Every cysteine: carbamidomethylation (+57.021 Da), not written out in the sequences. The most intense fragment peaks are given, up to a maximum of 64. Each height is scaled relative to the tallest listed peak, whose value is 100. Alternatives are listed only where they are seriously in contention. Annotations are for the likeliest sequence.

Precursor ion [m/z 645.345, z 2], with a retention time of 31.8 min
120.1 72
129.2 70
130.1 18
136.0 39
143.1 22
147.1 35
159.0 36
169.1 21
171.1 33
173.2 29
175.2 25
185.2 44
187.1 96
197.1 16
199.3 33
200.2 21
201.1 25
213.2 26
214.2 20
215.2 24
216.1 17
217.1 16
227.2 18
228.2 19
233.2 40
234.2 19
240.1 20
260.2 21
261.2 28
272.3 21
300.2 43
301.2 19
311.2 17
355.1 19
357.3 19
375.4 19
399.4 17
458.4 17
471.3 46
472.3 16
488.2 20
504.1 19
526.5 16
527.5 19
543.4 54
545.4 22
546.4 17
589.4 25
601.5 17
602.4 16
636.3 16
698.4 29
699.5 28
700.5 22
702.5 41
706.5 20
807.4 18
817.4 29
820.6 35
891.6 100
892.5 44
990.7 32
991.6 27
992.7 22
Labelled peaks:
136.0  Imm-Y
159.0  a2
169.1  b2-H2O
175.2  y1
187.1  b2
272.3  a3
300.2  b3
399.4  b4
526.5  y5-NH3
543.4  y5
636.3  p-H2O^2
706.5  y6
820.6  y7
891.6  y8
892.5  y8+i
990.7  y9
Hits:
1. DALVANYPGITR	99%
PTMs: none
Elemental formula: C57H92N16O18
Calculated mass: 1288.6776 Da
Share of listed intensity explained: 33%
Bonds covered: 7 of 11
Observed mass: 1288.675 Da

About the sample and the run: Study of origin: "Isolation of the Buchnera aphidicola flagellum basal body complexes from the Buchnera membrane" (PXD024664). Sample: Buchnera aphidicola str. APS (Acyrthosiphon pisum). Tests a procedure to isolate flagellum basal body complexes from the membrane of the aphid endosymbiont Buchnera aphidicola. Samples were taken at five successive purification steps (lysate, pH 10, first spin, third spin, final pellet) and analysed by proteomics to follow the enrichment of flagellum-related proteins. Buchnera cells isolated from pea aphids, lysed (lysozyme, EDTA, Triton, DNase), pH 10, 5000g spins, 30,000g pellet in TET buffer; SDS-PAGE bands excised; C18 nanoLC-MS/MS on Orbitrap Fusion, HCD; SEQUEST/Proteome Discoverer. Experimental condition: strain: APS (symbiont of Acyrthosiphon pisum); material: Buchnera cells isolated from pea aphids; host: Acyrthosiphon pisum line LSR1, 4th instar. Proteins were subjected to digestion with trypsin. Instrument | Orbitrap Fusion. Fragment m/z values are accurate only to about 0.5.